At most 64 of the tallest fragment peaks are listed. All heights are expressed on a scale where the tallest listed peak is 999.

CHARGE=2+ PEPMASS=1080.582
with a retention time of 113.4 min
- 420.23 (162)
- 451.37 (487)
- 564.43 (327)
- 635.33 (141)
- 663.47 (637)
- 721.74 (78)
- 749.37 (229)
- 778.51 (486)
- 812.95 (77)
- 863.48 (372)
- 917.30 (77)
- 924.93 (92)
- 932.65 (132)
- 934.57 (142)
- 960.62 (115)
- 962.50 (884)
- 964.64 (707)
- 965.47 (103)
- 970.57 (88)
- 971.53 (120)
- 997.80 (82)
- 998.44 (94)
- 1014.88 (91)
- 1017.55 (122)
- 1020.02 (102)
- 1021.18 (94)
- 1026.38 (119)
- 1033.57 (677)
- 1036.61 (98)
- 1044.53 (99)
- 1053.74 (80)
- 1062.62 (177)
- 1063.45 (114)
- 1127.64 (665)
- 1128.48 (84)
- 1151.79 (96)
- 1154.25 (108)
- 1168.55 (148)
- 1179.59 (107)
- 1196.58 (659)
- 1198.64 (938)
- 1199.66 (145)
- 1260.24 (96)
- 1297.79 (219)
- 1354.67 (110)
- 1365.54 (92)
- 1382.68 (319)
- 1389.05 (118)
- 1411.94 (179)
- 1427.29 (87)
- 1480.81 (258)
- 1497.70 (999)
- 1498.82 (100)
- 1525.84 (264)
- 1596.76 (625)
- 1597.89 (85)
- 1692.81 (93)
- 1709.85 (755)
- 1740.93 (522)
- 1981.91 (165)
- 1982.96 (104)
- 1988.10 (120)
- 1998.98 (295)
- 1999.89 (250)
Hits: {"(+304.21)-DTNNNVAYWDVLK(+304.21)": 0.99}
Mods: a TMTpro tag on the N-terminus and a TMTpro tag on K13
Elemental formula: C85[13C]14H152N20[15N]4O29
Calculated mass: 2159.1508 Da
Matched intensity: 48%
Cleavages seen: 11 of 12
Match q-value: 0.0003
From protein: WD repeat-containing protein 48 (WDR48, Q8TAF3)
Location: 379-391
Taxon: Homo sapiens
Observed mass: 2159.149 Da
Ion assignments:
- 663.47: y3
- 778.51: y4
- 1127.64: y6
- 1297.79: y8
- 1525.84: y10
- 1740.93: y12
- 635.33: b3
- 749.37: b4
- 962.50: b6
- 1196.58: b8
- 1382.68: b9
- 1497.70: b10
- 1596.76: b11
- 1709.85: b12
- 1179.59: b8-NH3
- 1692.81: b12-NH3
- 1354.67: a9

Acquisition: Sample source (organism): Homo sapiens. Digestion: trypsin. Acquired on Orbitrap Eclipse with CID.